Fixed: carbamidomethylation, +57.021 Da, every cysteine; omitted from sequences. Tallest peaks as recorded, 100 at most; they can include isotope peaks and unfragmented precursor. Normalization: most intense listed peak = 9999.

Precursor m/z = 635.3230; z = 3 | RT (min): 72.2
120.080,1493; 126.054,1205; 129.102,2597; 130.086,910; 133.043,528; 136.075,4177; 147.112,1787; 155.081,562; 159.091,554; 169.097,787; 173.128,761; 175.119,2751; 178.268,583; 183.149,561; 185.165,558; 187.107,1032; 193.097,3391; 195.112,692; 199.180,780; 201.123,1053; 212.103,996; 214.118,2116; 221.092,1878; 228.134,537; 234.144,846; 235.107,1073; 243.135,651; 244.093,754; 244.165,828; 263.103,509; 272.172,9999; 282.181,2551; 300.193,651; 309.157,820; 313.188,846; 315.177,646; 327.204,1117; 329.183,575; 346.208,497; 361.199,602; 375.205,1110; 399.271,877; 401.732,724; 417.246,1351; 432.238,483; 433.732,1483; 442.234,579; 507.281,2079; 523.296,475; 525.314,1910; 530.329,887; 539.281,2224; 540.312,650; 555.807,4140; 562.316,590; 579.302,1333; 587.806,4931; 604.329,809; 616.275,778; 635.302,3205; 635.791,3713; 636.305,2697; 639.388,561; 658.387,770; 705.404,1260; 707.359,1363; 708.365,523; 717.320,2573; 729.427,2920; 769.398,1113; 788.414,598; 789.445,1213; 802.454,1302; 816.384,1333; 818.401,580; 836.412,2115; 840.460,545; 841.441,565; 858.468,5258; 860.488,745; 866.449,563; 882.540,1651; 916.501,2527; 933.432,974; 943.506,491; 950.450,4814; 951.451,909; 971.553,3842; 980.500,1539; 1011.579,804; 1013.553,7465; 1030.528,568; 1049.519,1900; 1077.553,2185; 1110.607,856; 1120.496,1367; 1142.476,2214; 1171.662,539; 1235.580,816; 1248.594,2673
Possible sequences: {"VNVNLVYGTQVTDNDPR": "99%"}
Modifications: none | Error: +1.9 ppm | Intensity explained: 18% | Backbone bonds with an ion: 10 of 16 | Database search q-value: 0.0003 | Source protein: Cytosol aminopeptidase domain-containing protein (g.16068, A0A1B6FD08) | Location: 2-18 | Precursor neutral mass: 1902.947 Da
Matched peaks: y1 at 175.119, y2 at 272.172, y5 at 616.275, y6 at 717.320, y7 at 816.384, b2 at 214.118, b3 at 313.188, b5 at 540.312, b6 at 639.388, b7 at 802.454, b5-NH3 at 523.296, b8-H2O at 841.441, b9-NH3 at 943.506, Y immonium at 136.075
Probably co-isolated: VSILEAQLAQAK (2+, m/z 635.87): y1 at 147.112, b2 at 187.107, b3 at 300.193, y3 at 346.208, y4 at 417.246, y5 at 530.329, y6 at 658.387, y7 at 729.427, y8 at 858.468, y9 at 971.553

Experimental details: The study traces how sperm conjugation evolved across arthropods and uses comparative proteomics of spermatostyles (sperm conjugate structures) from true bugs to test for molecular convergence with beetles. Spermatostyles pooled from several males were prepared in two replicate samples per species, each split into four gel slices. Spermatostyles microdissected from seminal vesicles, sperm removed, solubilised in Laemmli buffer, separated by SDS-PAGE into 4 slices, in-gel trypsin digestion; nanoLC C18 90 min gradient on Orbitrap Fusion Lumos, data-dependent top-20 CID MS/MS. Sample details: organism: Cuerna striata; material: spermatostyles (pooled from several males); extract: SDS-PAGE gel slice, in-gel tryptic digest; fraction: gel slice 4. The peptides come from proteins digested with trypsin. Which instrument? Orbitrap Fusion Lumos.